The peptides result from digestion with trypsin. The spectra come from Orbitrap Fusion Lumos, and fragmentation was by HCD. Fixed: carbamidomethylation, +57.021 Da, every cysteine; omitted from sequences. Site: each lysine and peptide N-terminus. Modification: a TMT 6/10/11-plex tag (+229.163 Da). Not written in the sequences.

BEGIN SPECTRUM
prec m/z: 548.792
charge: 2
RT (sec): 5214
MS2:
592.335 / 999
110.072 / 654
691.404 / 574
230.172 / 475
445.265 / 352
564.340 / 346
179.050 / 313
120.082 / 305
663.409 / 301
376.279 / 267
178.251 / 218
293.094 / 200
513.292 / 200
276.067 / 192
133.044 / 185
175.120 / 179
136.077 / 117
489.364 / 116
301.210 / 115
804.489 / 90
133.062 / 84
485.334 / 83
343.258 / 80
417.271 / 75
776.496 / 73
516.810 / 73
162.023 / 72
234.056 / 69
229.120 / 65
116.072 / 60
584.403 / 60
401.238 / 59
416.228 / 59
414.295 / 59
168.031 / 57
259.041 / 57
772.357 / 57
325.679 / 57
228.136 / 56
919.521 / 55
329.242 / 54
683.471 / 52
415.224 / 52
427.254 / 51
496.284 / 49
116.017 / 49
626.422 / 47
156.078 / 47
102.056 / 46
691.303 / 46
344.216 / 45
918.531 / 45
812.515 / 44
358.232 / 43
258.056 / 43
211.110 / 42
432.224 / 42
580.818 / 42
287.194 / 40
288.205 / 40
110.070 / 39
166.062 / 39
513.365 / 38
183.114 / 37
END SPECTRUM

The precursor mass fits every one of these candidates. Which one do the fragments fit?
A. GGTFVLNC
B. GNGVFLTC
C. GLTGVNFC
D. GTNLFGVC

A, sequence GGTFVLNC. Looking at matched b and y ions, we get 9 for A, 4 for B, 3 for C and 3 for D.

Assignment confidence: 99%
Peak identities:
179.050	y1 +C
293.094	y2 +N
287.194	b1 +G
344.216	b2 +G
445.265	b3 +T
592.335	b4 +F
691.404	b5 +V
804.489	b6 +L
918.531	b7 +N
276.067	y2-NH3
427.254	b3-H2O
417.271	a3
564.340	a4
663.409	a5
776.496	a6
120.082	Imm-F
133.044	Imm-C(cam)
230.172	cleaved tag